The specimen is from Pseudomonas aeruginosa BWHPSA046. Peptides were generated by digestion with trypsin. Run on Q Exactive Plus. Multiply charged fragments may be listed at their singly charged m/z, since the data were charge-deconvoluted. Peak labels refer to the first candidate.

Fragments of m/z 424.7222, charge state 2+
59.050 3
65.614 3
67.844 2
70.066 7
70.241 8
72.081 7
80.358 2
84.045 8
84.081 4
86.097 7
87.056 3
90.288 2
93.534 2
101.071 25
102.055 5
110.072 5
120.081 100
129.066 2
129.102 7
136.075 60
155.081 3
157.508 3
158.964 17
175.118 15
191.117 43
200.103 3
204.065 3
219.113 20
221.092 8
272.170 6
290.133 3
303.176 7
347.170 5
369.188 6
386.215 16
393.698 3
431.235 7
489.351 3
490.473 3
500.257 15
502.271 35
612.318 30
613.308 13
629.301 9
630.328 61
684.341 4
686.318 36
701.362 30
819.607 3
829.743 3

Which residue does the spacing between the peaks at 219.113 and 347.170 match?
The gap comes to 128.057. The residue that fits is glutamine (Q), residue mass 128.059.

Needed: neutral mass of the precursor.
That works out to 847.430 Da: (m/z − 1.00728) × 2.

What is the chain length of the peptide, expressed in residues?
The peptide is 7 residues long.

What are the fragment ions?
175.118: y1, 303.176: y2, 431.235: y3, 502.271: y4, 630.328: y5, 701.362: y6, 219.113: b2, 347.170: b3, 613.308: y5-NH3, 684.341: y6-NH3, 191.117: a2, 200.103: internal AQ, 84.045: immonium Q-NH3, 101.071: immonium Q, 120.081: immonium F

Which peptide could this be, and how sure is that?
FAQAQQR (confidence 0.99)

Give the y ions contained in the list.
y1, y2, y3, y4, y5 and y6.

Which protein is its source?
Acyl-CoA thioesterase (CAZ10_27605, A0A241XJZ0), residues 164 to 170 (other genes whose proteins hold it: 3).

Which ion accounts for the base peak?
It is immonium F at m/z 120.081: the immonium ion of phenylalanine.